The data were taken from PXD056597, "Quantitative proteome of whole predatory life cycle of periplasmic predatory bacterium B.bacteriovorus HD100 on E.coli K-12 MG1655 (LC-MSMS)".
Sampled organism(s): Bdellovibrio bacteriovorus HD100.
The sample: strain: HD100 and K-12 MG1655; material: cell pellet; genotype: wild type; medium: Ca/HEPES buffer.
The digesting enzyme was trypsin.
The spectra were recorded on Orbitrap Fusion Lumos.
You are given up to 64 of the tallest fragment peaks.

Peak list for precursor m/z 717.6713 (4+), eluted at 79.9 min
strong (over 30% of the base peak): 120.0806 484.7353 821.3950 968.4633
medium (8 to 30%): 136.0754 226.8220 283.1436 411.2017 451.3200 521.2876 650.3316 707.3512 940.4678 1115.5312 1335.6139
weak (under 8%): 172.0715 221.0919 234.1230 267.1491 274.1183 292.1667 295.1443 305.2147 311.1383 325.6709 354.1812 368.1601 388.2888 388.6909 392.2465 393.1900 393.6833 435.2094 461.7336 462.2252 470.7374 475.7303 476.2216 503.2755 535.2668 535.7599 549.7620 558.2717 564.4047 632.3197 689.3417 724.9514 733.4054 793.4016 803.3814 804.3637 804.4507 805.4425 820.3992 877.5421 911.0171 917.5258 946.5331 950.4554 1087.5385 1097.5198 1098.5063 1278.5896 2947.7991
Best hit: (tmtpro)-ALDEALVK(tmtpro)GDEAAVNAQLK(tmtpro)
How sure: fairly confident, 90%
Chemical formula: C108[13C]21H218N26[15N]6O39; Error: -0.9 ppm; Backbone bonds with an ion: 8 of 18; Protein match: Uncharacterized protein (Bd2456, Q6MKE2); Residues whose order the peaks leave open: A1-E4, A5-L6, V7-K8, G9-A12, N15-Q17
Fragment ions:
ion	m/z
y1+	451.3200
y2+	564.4047
b8++	724.9514
b13++	946.5331
b6+	917.5258
b12++	911.0171
cleaved tag	305.2147
b4+	733.4054
y5+	877.5421